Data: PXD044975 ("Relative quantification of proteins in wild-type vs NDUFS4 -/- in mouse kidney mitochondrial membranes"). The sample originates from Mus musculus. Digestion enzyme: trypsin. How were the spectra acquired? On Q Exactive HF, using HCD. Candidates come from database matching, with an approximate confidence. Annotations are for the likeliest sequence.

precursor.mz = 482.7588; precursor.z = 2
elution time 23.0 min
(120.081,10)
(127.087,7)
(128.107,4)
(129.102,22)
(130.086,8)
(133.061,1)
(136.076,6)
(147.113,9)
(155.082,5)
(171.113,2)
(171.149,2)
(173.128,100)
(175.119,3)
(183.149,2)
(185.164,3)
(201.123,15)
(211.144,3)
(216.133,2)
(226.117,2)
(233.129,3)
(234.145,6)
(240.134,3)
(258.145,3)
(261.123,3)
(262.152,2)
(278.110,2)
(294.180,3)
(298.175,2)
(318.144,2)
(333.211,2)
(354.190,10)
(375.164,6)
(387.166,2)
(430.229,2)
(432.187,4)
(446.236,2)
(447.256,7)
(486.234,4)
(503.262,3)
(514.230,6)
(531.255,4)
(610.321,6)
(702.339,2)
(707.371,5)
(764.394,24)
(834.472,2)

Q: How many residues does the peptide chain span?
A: Peptide length = 9 residues.

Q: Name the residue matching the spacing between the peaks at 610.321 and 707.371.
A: The difference is 97.050, which corresponds to proline (P), residue mass 97.053.

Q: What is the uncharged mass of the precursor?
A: Subtract 1.00728 from the m/z and multiply the result by 2: 963.503 Da.

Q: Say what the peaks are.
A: GP-CO internal at 127.087, y1-H2O at 129.102, y1-NH3 at 130.086, immonium Y at 136.076, y1 at 147.113, GP internal at 155.082, LG internal at 171.113, a2 at 173.128, b2 at 201.123, y2-H2O at 216.133, PY-CO internal at 233.129, y2 at 234.145, b3-H2O at 240.134, b3 at 258.145, PY internal at 261.123, GPY internal at 318.144, y3 at 333.211, y6++ at 354.190, PYN internal at 375.164, y4-NH3 at 430.229, GPYN internal at 432.187, y4 at 447.256, y5 at 610.321, y6 at 707.371, y7 at 764.394

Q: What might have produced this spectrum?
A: SLGPYNVSK
Match confidence: 0.99

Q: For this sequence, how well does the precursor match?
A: m/z (calc) = 482.7585; error = +0.5 ppm.

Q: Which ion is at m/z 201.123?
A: mz=201.123; ion=b2; description=the first 2 residues (SL), charge 1+

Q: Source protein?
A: Dehydrogenase/reductase SDR family member 4 (Dhrs4, Q99LB2), residues 179 to 187.